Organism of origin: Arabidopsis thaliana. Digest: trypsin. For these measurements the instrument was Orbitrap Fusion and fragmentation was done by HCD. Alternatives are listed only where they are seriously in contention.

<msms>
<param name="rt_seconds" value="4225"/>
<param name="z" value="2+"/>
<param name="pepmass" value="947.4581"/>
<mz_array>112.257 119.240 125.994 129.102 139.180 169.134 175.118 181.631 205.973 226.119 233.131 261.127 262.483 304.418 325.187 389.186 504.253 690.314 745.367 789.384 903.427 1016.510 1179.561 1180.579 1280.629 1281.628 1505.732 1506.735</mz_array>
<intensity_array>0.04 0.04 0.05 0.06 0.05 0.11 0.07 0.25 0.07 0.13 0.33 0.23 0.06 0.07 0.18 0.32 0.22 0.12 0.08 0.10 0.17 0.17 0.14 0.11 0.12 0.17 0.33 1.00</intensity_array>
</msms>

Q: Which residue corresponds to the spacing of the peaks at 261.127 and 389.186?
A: The distance between the peaks is 128.059, which fits the residue mass of glutamine (Q), 128.059.

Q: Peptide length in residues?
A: Its length is 17 residues.

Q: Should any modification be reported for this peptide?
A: Yes, specifically oxidation on M1.

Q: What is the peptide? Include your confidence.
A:
#1 M[+15.9949]IQPQTYLNVADNSGAR, probability 99%

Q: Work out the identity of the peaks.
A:
233.131: a2
1505.732: y14
389.186: b3
261.127: b2
504.253: y5
325.187: b3-CH4SO
903.427: y9
1281.628: y12 iso1
1016.510: y10
1179.561: y11
226.119: internal QP
1280.629: y12
690.314: y7
789.384: y8
175.118: y1

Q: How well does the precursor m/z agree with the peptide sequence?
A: From the calculated m/z, 947.4598, an error of -1.8 ppm follows.

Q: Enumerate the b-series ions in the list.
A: b2 and b3.

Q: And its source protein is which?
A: Large ribosomal subunit protein uL14c (rpl14, P56792), residues 1 to 17.